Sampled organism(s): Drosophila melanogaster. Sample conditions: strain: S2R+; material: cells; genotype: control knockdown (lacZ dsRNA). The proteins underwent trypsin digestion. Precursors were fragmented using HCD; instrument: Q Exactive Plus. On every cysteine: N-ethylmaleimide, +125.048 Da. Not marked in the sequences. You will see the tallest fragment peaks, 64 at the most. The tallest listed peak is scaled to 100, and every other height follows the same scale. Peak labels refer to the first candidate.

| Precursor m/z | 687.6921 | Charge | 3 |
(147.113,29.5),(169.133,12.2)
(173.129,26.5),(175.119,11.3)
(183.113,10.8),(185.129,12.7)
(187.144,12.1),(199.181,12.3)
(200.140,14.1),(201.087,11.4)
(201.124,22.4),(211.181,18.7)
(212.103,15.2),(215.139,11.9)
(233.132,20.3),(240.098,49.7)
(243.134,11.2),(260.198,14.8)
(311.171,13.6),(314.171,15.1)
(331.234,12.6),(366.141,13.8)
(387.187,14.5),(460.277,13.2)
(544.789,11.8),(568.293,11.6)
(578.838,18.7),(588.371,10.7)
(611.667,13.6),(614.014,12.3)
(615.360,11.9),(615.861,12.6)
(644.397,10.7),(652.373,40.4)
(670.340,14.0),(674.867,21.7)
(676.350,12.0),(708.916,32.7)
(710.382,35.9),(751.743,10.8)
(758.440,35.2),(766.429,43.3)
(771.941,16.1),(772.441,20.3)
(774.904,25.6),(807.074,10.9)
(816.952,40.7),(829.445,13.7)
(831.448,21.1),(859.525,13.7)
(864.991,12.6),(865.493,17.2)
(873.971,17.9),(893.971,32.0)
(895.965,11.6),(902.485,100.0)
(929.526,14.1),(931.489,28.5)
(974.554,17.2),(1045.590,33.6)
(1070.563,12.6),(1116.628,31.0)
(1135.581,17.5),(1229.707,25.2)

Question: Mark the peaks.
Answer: 147.113: y1 +K | 260.198: y2 +L | 331.234: y3 +A | 460.277: y4 +E | 644.397: y6 +AI | 758.440: y7 +N | 578.838: y10²⁺ +REI | 652.373: y11²⁺ +F | 708.916: y12²⁺ +I | 766.429: y13²⁺ +D | 816.952: y14²⁺ +T | 873.971: y15²⁺ +N | 902.485: y16²⁺ +G | 893.971: y16-NH3²⁺ | 240.098: b2-H2O | 314.171: internal-AIE

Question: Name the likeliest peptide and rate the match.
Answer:
1) EQGNTDIFREINAIEALK 0.99
Probably mixed in: VTQSVEAILAADSAIAKLEK [z=3] - 201.124: b2 | 588.371: y5 | 859.525: y8 | 974.554: y9 | 1045.590: y10 | 1116.628: y11 | 1229.707: y12